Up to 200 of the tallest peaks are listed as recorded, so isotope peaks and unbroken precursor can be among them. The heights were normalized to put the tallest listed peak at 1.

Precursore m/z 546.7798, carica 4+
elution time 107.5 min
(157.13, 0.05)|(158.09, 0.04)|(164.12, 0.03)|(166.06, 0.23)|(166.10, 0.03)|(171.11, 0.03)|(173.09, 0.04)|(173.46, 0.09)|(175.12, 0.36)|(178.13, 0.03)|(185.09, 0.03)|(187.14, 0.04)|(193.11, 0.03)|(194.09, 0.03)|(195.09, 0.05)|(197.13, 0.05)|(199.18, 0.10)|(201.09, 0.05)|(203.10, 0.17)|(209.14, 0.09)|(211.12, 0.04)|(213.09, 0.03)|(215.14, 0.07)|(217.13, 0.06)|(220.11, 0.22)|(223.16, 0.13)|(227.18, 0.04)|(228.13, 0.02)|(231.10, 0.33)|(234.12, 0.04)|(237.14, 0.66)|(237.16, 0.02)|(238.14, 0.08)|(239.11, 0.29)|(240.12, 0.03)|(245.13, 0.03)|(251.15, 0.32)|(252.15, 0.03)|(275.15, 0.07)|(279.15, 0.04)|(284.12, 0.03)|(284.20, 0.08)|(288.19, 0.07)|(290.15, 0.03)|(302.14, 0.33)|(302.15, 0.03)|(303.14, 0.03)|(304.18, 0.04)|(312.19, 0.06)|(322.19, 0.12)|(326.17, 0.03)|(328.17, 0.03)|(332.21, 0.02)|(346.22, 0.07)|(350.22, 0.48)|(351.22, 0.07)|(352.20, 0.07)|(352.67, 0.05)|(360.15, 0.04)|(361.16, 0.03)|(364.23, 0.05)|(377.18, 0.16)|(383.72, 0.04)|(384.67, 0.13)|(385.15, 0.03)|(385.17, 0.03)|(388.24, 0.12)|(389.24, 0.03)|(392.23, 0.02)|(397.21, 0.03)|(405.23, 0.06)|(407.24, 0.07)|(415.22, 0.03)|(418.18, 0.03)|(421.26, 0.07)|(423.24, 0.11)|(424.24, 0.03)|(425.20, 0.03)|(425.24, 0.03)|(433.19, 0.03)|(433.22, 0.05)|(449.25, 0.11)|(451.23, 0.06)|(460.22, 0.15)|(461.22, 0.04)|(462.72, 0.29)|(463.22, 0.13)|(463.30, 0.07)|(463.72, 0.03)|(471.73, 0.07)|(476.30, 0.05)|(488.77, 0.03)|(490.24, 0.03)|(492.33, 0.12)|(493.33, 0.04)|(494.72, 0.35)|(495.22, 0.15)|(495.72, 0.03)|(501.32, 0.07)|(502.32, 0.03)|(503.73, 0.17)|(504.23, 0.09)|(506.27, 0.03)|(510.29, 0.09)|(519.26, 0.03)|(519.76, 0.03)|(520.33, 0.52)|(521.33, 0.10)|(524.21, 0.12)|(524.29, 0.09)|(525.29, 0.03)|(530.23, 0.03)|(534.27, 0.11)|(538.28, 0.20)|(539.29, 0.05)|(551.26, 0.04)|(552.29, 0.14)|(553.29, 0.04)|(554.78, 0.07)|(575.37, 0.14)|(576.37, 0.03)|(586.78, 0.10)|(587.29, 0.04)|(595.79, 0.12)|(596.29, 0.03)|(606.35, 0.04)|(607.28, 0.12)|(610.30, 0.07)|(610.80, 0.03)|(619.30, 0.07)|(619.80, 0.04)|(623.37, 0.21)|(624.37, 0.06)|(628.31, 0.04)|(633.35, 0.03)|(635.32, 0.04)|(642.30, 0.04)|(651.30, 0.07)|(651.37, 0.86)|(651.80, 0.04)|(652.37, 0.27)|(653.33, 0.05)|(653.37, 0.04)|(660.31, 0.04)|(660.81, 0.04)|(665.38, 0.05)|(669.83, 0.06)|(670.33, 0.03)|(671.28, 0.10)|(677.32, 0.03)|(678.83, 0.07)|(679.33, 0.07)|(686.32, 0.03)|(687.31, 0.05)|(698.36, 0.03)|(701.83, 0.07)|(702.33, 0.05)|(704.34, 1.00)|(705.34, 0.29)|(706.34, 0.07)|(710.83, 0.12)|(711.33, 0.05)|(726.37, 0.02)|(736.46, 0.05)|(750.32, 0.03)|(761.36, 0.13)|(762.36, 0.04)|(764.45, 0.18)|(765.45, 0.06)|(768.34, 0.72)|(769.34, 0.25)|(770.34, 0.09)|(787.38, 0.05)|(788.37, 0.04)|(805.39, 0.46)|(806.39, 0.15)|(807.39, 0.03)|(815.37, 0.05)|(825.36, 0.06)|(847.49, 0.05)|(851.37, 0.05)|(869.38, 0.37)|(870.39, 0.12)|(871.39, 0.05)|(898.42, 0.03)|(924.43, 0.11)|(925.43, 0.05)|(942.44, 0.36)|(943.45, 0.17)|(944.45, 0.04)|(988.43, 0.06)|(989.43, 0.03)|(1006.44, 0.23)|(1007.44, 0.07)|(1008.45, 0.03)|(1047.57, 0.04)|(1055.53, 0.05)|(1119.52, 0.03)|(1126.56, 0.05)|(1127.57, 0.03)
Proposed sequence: VHLLGMLTEAIHTPFM[+15.9949]SDR
Posterior probability: 99%
Modified residues: oxidation on M16
Elemental formula: C96H154N26O28S2
Calculated mass: 2183.0867 Da
Error: +1.5 ppm
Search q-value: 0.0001
Protein match: Lysine 5,6-aminomutase alpha subunit (FN1863, Q8RHX7)
Neutral mass: 2183.090 Da
Peak identities:
158.09  y(1)-NH3
171.11  internal LG
173.09  internal EA-CO
175.12  y(1)
187.14  internal LT-CO
197.13  internal LT-H2O
199.18  internal LL-CO
201.09  internal EA
203.10  internal TE-CO
209.14  a(2)
211.12  internal HT-CO
213.09  internal TE-H2O
215.14  internal LT
217.13  internal PF-CO
223.16  internal HL-CO
227.18  internal LL
231.10  internal TE
237.14  b(2)
238.14  b(2) M+1
239.11  internal HT
240.12  internal HT M+1
245.13  internal PF
251.15  internal HL
252.15  internal HL M+1
284.12  internal TEA-H2O
284.20  internal LLG
290.15  y(2)
302.14  internal TEA
302.15  internal LGM
303.14  internal TEA M+1
322.19  internal AIH
332.21  b(3)-H2O
350.22  b(3)
351.22  b(3) M+1
352.20  internal IHT
352.67  y(6)-CH4SO++
360.15  y(3)-NH3
364.23  internal HLL
377.18  y(3)
384.67  y(6)++
385.17  y(6)++ M+1
415.22  internal LTEA
421.26  internal HLLG
423.24  internal AIHT
424.24  internal AIHT M+1
449.25  internal IHTP
451.23  internal EAIH
460.22  y(4)-CH4SO
461.22  y(4)-CH4SO M+1
463.30  b(4)
471.73  y(8)-CH4SO++
488.77  b(9)-H2O++
492.33  a(5)
493.33  a(5) M+1
494.72  y(8)-H2O++
495.22  y(8)-H2O++ M+1
495.72  y(8)-H2O++ M+2
503.73  y(8)++
504.23  y(8)++ M+1
520.33  b(5)
521.33  b(5) M+1
524.21  y(4)
524.29  b(10)-H2O++
551.26  y(9)-H2O++
586.78  y(10)-H2O++
587.29  y(10)-H2O++ M+1
595.79  y(10)++
596.29  y(10)++ M+1
607.28  y(5)-CH4SO
623.37  a(6)
624.37  a(6) M+1
628.31  y(11)-CH4SO++
633.35  b(6)-H2O
651.30  y(11)-H2O++
651.37  b(6)
651.80  y(11)-H2O++ M+1
652.37  b(6) M+1
653.37  b(6) M+2
660.31  y(11)++
660.81  y(11)++ M+1
671.28  y(5)
678.83  y(12)-CH4SO++
679.33  y(12)-CH4SO++ M+1
701.83  y(12)-H2O++
702.33  y(12)-H2O++ M+1
704.34  y(6)-CH4SO
705.34  y(6)-CH4SO M+1
706.34  y(6)-CH4SO M+2
710.83  y(12)++
711.33  y(12)++ M+1
736.46  a(7)
750.32  y(6)-H2O
764.45  b(7)
765.45  b(7) M+1
768.34  y(6)
769.34  y(6) M+1
770.34  y(6) M+2
805.39  y(7)-CH4SO
806.39  y(7)-CH4SO M+1
807.39  y(7)-CH4SO M+2
847.49  b(8)-H2O
851.37  y(7)-H2O
869.38  y(7)
870.39  y(7) M+1
871.39  y(7) M+2
942.44  y(8)-CH4SO
943.45  y(8)-CH4SO M+1
944.45  y(8)-CH4SO M+2
988.43  y(8)-H2O
989.43  y(8)-H2O M+1
1006.44  y(8)
1007.44  y(8) M+1
1008.45  y(8) M+2
1047.57  b(10)-H2O
1055.53  y(9)-CH4SO
1119.52  y(9)
1126.56  y(10)-CH4SO
1127.57  y(10)-CH4SO M+1

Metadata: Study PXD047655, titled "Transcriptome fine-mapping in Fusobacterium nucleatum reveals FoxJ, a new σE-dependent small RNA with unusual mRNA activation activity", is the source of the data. Species: Fusobacterium nucleatum subsp. nucleatum ATCC 23726. Recorded for this sample: strain: ATCC 23726; material: cells; genome: NZ_CP028109.1. Protein digestion was performed with trypsin. The instrument was Orbitrap Fusion, and the fragmentation method was HCD.